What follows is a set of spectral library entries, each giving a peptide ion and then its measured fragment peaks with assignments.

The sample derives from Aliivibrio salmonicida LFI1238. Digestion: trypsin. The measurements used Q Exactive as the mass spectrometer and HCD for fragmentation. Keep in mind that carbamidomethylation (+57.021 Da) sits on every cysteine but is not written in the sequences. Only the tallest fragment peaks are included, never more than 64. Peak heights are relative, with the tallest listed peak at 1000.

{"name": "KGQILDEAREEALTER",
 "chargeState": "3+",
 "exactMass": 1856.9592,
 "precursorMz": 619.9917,
 "mz_array": [129.102, 130.086, 136.076, 147.113, 158.092, 169.061, 169.097, 175.119, 186.087, 186.124, 187.144, 195.113, 197.128, 212.139, 215.139, 221.103, 221.128, 239.114, 244.166, 249.098, 252.134, 258.144, 267.108, 269.161, 296.172, 297.155, 299.172, 314.183, 338.182, 345.213, 388.183, 399.271, 405.209, 410.239, 427.266, 518.293, 531.325, 537.780, 540.351, 552.285, 589.331, 593.298, 602.302, 614.320, 644.411, 655.377, 659.815, 716.357, 718.374, 731.436, 772.898, 784.420, 827.922, 828.408, 828.919, 836.928, 845.484, 847.414, 856.929, 865.439, 870.427, 912.457, 923.486, 973.534],
 "intensity_array": [616, 58, 192, 74, 37, 39, 58, 390, 140, 103, 98, 54, 38, 33, 46, 35, 111, 33, 84, 55, 55, 32, 71, 34, 38, 129, 53, 54, 31, 41, 36, 70, 53, 43, 55, 49, 72, 498, 33, 61, 93, 35, 441, 199, 33, 72, 154, 396, 47, 32, 288, 42, 45, 60, 68, 184, 68, 66, 62, 1000, 43, 31, 36, 32],
 "annotation": ["", "", "", "", "y1-17", "", "b2-17", "y1", "internal-GQ", "b2", "internal-LT-28", "", "internal-LT-18", "", "internal-LT", "", "", "", "", "", "", "", "", "", "b3-18", "b3-17", "internal-GQI", "b3", "", "", "y3-17", "a4", "y3", "b4-17", "b4", "y4", "", "y9^2", "b5", "", "y5", "y10-18^2", "y10^2", "precursor-17^3", "", "b6", "y11^2", "y12^2", "y6", "", "y13^2", "b7", "y14-18^2", "y14-17^2", "", "y14^2", "", "y7", "y15-17^2", "y15^2", "", "", "", ""]}
Confidence: 99%

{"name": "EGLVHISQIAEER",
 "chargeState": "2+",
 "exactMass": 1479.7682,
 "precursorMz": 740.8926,
 "mz_array": [102.055, 105.056, 110.072, 112.087, 129.102, 136.076, 138.066, 158.092, 166.061, 169.061, 175.119, 185.165, 187.071, 200.139, 209.140, 216.098, 220.108, 223.155, 228.135, 237.134, 251.150, 254.150, 269.124, 272.160, 279.109, 282.145, 287.135, 299.062, 300.155, 304.161, 329.181, 350.218, 353.218, 371.229, 392.192, 399.224, 433.204, 437.214, 490.277, 491.259, 504.241, 508.288, 518.272, 532.779, 536.283, 541.783, 591.317, 603.363, 617.325, 621.372, 631.356, 649.366, 676.367, 731.885, 732.387, 745.384, 815.394, 832.415, 846.448, 864.459, 945.499, 977.539, 1082.559, 1181.625],
 "intensity_array": [35, 27, 675, 24, 63, 26, 26, 35, 44, 60, 266, 29, 293, 29, 46, 34, 37, 287, 31, 171, 249, 67, 26, 66, 34, 61, 28, 26, 364, 351, 25, 78, 32, 50, 51, 28, 43, 25, 94, 51, 123, 130, 160, 27, 318, 441, 95, 27, 81, 55, 41, 153, 33, 235, 254, 81, 24, 1000, 38, 26, 580, 25, 412, 51],
 "annotation": ["a1", "", "immonium H", "immonium R-17", "", "", "", "y1-17", "", "b2-18", "y1", "", "b2", "", "internal-VH-28", "internal-SQ", "", "internal-HI-28", "", "internal-VH", "internal-HI", "", "", "a3", "", "b3-18", "y2-17", "", "b3", "y2", "internal-ISQ", "internal-LVH", "", "a4", "", "b4", "y3", "", "", "", "y4", "a5", "b5-18", "y9-18^2", "b5", "y9^2", "y10^2", "", "y5", "a6", "b6-18", "b6", "y12^2", "precursor-18^2", "precursor-18^2 M+1", "y6", "y7-17", "y7", "b8-18", "b8", "y8", "b9", "y9", "y10"]}
Confidence: 99%